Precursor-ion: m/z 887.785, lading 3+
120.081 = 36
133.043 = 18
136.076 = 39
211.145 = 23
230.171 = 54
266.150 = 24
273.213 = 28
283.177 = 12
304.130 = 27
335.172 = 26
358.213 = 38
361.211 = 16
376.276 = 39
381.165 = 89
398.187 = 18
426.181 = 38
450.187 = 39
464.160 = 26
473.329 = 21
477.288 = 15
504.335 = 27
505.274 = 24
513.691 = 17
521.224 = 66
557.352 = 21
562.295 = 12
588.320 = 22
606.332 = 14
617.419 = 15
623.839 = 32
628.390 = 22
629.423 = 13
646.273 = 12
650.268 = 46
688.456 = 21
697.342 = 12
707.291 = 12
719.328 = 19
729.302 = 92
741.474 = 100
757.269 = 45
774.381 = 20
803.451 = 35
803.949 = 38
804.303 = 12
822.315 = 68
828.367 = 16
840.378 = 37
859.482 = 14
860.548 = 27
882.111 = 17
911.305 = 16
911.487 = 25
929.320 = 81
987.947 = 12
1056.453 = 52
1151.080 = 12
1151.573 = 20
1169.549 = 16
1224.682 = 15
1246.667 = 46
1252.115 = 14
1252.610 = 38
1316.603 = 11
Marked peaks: [(376.276, "y1"), (504.335, "y2"), (617.419, "y3"), (688.456, "y4"), (1246.667, "y8"), (623.839, "y8^2"), (803.451, "y11^2"), (911.487, "y13^2"), (361.211, "b1"), (840.378, "b5"), (1056.453, "b7"), (1316.603, "b9"), (882.111, "precursor-NH3^3"), (120.081, "imm F"), (136.076, "imm Y"), (230.171, "cleaved tag"), (803.949, "y11^2 13C")]
First choice: (tmt)-MSNYDTDLFVPYFEAIQK(tmt) plus a sodium ion in place of a proton (+21.982 Da), site not determined
Assignment confidence: 90%
Alternatives: n/a
Species: Rattus norvegicus

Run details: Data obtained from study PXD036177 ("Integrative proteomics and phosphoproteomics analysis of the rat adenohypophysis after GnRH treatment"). The sample was sourced from Rattus norvegicus. The sample: material: adenohypophysis; multiplexed conditions: negative control and GnRH (gonadorelin) treated. Protein cleavage by trypsin. Fragmentation by HCD; spectra measured on Q Exactive HF.